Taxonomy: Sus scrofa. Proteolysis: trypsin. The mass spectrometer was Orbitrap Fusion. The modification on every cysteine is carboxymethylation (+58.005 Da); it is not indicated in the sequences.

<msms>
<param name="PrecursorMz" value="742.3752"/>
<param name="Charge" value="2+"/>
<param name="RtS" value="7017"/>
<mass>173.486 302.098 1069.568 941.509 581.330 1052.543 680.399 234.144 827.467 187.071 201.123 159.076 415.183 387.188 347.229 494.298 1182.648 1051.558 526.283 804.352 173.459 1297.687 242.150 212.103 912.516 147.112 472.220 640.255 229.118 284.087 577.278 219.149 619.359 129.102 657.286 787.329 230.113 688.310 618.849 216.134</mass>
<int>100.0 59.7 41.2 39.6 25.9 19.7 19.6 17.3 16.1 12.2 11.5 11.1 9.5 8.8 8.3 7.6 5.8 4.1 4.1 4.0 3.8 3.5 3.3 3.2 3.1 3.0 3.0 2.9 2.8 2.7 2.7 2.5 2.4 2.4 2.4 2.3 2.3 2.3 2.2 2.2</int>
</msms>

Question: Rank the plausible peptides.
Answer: DADIQNFVSFISK - very high

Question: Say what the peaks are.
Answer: b3 = 302.098, y9 = 1069.568, y8 = 941.509, y5 = 581.330, y9-NH3 = 1052.543, y6 = 680.399, y2 = 234.144, y7 = 827.467, b2 = 187.071, int. IS = 201.123, a2 = 159.076, b4 = 415.183, a4 = 387.188, y3 = 347.229, y4 = 494.298, y10 = 1182.648, y9-H2O = 1051.558, y9-H2O(2+) = 526.283, b7 = 804.352, y11 = 1297.687, int. IQ = 242.150, y1 = 147.112, b6-NH3 = 640.255, int. DI = 229.118, b3-H2O = 284.087, y1-H2O = 129.102, b6 = 657.286, b7-NH3 = 787.329, y2-H2O = 216.134

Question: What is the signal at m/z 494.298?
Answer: That's y4 at m/z 494.298, in other words the last 4 residues (FISK), charge 1+.

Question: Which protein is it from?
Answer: Enoyl-CoA delta isomerase 1, mitochondrial (ECI1, A0A8D0QJI7), residues 283 to 295 (not unique: other genes encoding it, 4).

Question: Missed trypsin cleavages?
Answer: No.

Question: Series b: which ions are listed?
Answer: b2, b3, b4, b6 and b7.